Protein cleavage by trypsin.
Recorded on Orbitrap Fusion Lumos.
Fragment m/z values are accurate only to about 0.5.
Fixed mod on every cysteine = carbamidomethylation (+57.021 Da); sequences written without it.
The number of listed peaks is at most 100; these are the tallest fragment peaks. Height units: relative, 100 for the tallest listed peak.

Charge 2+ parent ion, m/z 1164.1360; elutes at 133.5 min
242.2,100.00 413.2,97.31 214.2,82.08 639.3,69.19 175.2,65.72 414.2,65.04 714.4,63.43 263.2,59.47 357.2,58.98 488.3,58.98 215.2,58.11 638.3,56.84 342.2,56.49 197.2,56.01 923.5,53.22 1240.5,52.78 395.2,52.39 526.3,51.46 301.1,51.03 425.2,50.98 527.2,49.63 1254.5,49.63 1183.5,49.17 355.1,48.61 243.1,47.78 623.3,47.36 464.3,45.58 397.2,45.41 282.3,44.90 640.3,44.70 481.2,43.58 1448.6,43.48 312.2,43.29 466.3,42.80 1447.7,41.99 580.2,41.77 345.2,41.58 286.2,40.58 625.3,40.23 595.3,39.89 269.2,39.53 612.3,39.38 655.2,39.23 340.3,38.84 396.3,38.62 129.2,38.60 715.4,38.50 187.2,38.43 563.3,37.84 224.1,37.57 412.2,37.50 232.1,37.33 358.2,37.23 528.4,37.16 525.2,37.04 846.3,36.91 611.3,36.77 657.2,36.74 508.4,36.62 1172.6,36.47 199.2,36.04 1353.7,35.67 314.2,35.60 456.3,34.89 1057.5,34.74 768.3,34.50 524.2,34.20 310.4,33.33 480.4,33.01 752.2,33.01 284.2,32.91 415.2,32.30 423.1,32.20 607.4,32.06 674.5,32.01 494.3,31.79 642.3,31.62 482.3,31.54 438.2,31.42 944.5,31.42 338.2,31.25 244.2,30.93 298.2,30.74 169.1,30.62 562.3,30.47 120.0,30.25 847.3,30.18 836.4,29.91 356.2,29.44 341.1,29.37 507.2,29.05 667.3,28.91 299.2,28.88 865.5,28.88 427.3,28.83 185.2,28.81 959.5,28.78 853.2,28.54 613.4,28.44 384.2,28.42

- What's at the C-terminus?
  The residue is arginine (R).

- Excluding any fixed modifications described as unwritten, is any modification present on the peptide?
  Yes, the following: methylation on E18.

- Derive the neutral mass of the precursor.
  Using (m/z − 1.00728) × 2, the mass is 2326.257 Da.

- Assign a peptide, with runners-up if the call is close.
  QIIGADGLIFQDLNDLIE[Methyl]AVR
Chance of being right: 0.90

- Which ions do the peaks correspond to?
  b2 (242.2), a2 (214.2), y1 (175.2), y6 (714.4), y4 (488.3), b7-NH3 (638.3), b5-NH3 (466.3), y3 (345.2), y6 isotope (715.4), b4 (412.2), b3-NH3 (338.2), imm F (120.0), y15 2+ (865.5), a4 (384.2)